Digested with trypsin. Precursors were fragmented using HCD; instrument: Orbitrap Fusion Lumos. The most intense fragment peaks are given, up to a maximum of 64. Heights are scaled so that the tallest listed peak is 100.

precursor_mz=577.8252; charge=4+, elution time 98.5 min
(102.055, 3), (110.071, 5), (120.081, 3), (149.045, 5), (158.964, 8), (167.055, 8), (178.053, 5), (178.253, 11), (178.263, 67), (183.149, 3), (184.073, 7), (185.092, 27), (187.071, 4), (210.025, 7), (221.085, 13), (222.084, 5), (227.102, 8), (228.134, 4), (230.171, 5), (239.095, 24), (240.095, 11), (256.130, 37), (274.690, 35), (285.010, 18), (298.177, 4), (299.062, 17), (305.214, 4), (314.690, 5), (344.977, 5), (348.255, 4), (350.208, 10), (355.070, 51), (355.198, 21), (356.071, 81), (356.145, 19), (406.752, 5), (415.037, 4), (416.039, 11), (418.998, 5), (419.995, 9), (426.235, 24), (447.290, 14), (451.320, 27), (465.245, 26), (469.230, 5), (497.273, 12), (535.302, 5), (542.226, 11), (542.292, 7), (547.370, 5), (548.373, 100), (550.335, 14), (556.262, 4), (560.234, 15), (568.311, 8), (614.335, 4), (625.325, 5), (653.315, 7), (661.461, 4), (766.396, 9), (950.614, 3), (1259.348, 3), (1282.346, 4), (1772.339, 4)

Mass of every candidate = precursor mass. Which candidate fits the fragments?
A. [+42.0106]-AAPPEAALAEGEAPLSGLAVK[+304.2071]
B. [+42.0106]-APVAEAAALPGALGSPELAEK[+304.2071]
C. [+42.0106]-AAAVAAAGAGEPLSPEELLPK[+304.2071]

Which one? C, [+42.0106]-AAAVAAAGAGEPLSPEELLPK[+304.2071].

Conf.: 99%
Peak annotations:
  102.055 imm E
  185.092 b2
  228.134 a3
  256.130 b3
  274.690 y2++
  298.177 int PLS
  305.214 intact tag
  355.198 b4
  356.145 int PEE
  426.235 b5
  451.320 y1
  469.230 int PEEL
  497.273 b6
  548.373 y2
  568.311 b7
  653.315 int PLSPEE
  661.461 y3